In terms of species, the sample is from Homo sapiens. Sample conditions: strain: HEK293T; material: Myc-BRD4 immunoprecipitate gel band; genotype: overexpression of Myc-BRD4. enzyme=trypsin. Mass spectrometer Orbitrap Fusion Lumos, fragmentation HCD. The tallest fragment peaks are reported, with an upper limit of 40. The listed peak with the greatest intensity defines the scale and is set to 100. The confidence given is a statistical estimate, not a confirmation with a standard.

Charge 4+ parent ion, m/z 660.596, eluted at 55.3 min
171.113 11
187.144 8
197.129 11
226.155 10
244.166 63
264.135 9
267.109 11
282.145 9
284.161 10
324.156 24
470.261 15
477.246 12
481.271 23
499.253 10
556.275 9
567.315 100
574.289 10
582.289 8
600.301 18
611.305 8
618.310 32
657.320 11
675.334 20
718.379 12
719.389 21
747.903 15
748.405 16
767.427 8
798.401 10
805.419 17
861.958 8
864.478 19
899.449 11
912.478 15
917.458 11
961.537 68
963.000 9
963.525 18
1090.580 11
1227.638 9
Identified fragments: 244.166 = y2 +PK, 470.261 = y4 +PE, 567.315 = y5 +P, 284.161 = y5^2, 767.427 = y7 +SL, 864.478 = y8 +P, 961.537 = y9 +P, 481.271 = y9^2, 1090.580 = y10 +E, 1227.638 = y11 +H, 719.389 = y13^2 +PI, 805.419 = y14^2 +D[Carbamidomethyl], 861.958 = y15^2 +I, 912.478 = y16^2 +T, 963.000 = y17^2 +T, 618.310 = b6, 917.458 = b9 +PTT, 226.155 = y2-18, 499.253 = b5-18, 600.301 = b6-18, 798.401 = b8-18, 899.449 = b9-18, 264.135 = internal PPS-18, 267.109 = internal HE, 282.145 = internal PPS, 324.156 = internal EPP, 477.246 = internal PIHE
Best match: KADTTTPTTID[Carbamidomethyl]PIHEPPSLPPEPK
ID confidence: 0.60
Other possibilities: KADTTTPTTIDPIH[Carbamidomethyl]EPPSLPPEPK (prob. 0.10)
Localization is not certain.